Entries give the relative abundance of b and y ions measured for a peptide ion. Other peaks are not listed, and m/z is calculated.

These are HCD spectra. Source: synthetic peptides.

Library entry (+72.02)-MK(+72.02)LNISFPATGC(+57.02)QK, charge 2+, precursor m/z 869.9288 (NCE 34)
147.1128	37	y(1)
204.0689	59	b(1)
275.1714	35	y(2)
404.1850	999	b(2)
492.2235	70	y(4)
517.2690	171	b(3)
631.3120	52	b(4)
744.3961	108	b(5)

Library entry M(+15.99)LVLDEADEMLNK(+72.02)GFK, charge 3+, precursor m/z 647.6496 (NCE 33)
147.1128	252	y(1)
261.1267	373	b(2)
294.1812	147	y(2)
351.2027	456	y(3)
360.1952	794	b(3)
389.7265	37	y(6)^2
473.2792	205	b(4)
551.3188	421	y(4)
588.3062	199	b(5)
665.3617	999	y(5)
717.3488	247	b(6)
778.4457	943	y(6)
788.3859	104	b(7)
903.4128	224	b(8)
909.4863	480	y(7)
1032.4554	137	b(9)
1038.5288	129	y(8)
1153.5558	164	y(9)
1224.5929	44	y(10)

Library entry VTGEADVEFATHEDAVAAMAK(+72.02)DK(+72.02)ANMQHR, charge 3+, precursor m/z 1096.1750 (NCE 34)
175.1190	689	y(1)
201.1234	341	b(2)
258.1448	130	b(3)
286.1421	103	y(4)^2
312.1779	289	y(2)
387.1874	216	b(4)
440.2365	297	y(3)
571.2769	229	y(4)
573.2515	165	b(6)
636.3117	144	y(9)^2
671.8303	145	y(10)^2
685.3198	577	y(5)
756.3570	647	y(6)
786.8442	157	b(15)^2
956.4731	854	y(7)
1071.5000	999	y(8)
1084.0046	192	y(18)^2
1243.5812	101	y(21)^2
1271.6161	711	y(9)
1342.6532	782	y(10)
1415.1501	99	y(24)^2
1473.6937	400	y(11)
1543.7008	140	y(27)^2
1544.7308	454	y(12)
1572.6813	180	b(15)
1615.7679	464	y(13)
1900.9004	112	y(16)

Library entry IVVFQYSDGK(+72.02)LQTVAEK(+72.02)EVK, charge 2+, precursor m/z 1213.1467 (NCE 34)
147.1128	167	y(1)
213.1598	999	b(2)
246.1812	143	y(2)
312.2282	329	b(3)
575.3399	292	y(4)
704.3825	228	y(5)
775.4196	555	y(6)
874.4880	144	y(7)
975.5357	157	y(8)
1103.5942	145	y(9)
1216.6783	269	y(10)
1473.8159	101	y(12)
1675.8749	86	y(14)
1838.9382	145	y(15)